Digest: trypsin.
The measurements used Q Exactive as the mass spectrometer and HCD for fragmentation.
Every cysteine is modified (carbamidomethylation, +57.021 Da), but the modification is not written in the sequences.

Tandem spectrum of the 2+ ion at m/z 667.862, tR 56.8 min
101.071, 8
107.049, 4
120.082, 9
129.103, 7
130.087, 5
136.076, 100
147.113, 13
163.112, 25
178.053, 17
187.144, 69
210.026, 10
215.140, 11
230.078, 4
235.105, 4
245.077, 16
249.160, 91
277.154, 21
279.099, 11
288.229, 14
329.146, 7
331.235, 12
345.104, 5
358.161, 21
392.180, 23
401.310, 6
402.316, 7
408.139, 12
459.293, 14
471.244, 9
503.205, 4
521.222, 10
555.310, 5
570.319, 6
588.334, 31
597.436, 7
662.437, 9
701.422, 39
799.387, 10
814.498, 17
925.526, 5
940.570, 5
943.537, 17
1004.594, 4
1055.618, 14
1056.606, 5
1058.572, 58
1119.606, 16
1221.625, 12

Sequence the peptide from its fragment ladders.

With m/z 667.862 and charge 2+, the precursor has a neutral mass of 1333.709 Da.

y series, reading in from the C-terminus, initial value water plus a proton (19.018):
y1 147.113: +128.095 = K
y3 331.235: +184.122 = a mass that would fit A + L/I
y4 459.293: +128.058 = Q
y5 588.334: +129.041 = E
y6 701.422: +113.088 = L/I
y7 814.498: +113.076 = L/I
y8 943.537: +129.039 = E
y9 1058.572: +115.035 = D
y10 1221.625: +163.053 = Y
How far from the last y ion to MH+? 113.09 = L/I

b ions, from the N-terminus, starting at a proton (1.007):
b2 277.154: +276.147 = a mass that would fit L/I + Y
b3 392.180: +115.026 = D
b4 521.222: +129.042 = E

So far the sequence reads LYDELLEQ[184.122 Da]K, with masses in place of the unread parts. Each L may be isoleucine.

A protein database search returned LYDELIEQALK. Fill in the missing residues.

184.122 = AL (calculated 184.121)
Total: 1333.713 Da calculated, 1333.709 Da from the precursor.

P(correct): 0.99
Fragment annotation:
| m/z | ion |
|---|---|
| 136.076 | immonium Y |
| 249.160 | a2 |
| 1058.572 | y9 |
| 701.422 | y6 |
| 588.334 | y5 |
| 392.180 | b3 |
| 277.154 | b2 |
| 358.161 | int(DEL) |
| 814.498 | y7 |
| 943.537 | y8 |
| 245.077 | int(DE) |
| 459.293 | y4 |
| 147.113 | y1 |
| 1221.625 | y10 |
| 408.139 | int(YDE) |
| 331.235 | y3 |
| 279.099 | int(YD) |
| 521.222 | b4 |
| 471.244 | int(DELI) |
| 101.071 | immonium Q |
| 129.103 | y1-18 |
| 329.146 | int(EQA) |
| 570.319 | y5-18 |
| 925.526 | y8-18 |
| 130.087 | y1-17 |
| 503.205 | b4-18 |